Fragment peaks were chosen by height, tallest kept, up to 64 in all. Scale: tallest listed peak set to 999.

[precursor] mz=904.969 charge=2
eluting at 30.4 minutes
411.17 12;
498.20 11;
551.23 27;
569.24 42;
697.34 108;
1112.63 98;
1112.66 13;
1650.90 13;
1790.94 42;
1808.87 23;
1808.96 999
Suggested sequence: ASHDSAKPPGSEPILFR
ID confidence: weak
Measured neutral mass: 1807.923 Da
Explained peaks:
411.17 12 unknown;
498.20 11 b5;
551.23 27 b6-18;
569.24 42 b6;
697.34 108 b7;
1112.63 98 y10;
1112.66 13 unknown;
1650.90 13 unknown;
1790.94 42 unknown;
1808.87 23 unknown;
1808.96 999 unknown

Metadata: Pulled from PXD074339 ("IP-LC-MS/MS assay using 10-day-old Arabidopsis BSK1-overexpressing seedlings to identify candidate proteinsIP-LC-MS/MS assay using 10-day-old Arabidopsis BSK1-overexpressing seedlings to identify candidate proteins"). The sample under study is from Arabidopsis thaliana. Seedling proteins extracted in sucrose/Tris buffer, anti-GFP magnetic bead immunoprecipitation, DTT reduction, iodoacetamide alkylation, trypsin digestion; Easy-nLC 1200 coupled to timsTOF Pro LC-MS/MS. Experimental condition: material: seedlings; time: 10 days; extract: anti-GFP immunoprecipitation. The protein sample was treated with trypsin for digestion. MS2 spectra: CID, acquired on timsTOF Pro.